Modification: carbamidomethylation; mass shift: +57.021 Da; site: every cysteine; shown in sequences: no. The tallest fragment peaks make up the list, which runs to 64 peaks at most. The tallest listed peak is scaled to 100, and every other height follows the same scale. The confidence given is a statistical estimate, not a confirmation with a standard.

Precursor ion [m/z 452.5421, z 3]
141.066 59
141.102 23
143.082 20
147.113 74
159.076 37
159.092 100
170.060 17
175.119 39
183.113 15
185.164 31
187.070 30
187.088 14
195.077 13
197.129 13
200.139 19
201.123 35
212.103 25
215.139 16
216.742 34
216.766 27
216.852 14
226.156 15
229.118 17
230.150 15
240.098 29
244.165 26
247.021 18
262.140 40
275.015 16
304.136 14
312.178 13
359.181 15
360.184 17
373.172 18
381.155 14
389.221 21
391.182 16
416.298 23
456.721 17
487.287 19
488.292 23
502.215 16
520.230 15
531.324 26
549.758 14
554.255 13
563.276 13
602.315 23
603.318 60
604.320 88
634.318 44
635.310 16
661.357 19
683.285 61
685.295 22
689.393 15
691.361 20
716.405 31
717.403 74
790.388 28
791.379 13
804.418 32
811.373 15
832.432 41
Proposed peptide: EQWTKYEEDK
P(correct): 99%
Formula: C60H86N14O22; Error: +0.3 ppm; Matched intensity: 25%; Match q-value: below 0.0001; Precursor neutral mass: 1354.604 Da
What each peak is: 147.113 y1 +K | 262.140 y2 +D | 391.182 y3 +E | 520.230 y4 +E | 683.285 y5 +Y | 811.373 y6 +K | 456.721 y7 2+ +T | 549.758 y8 2+ +W | 373.172 y3-H2O | 187.088 y3-H2O 2+ | 502.215 y4-H2O | 240.098 b2-H2O | 159.092 imm. W

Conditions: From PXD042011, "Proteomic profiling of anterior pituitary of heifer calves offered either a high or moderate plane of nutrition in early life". The biological source of the sample is Bos taurus. The digest was prepared with trypsin. Instrument used: Q Exactive HF. Fragmentation used: HCD.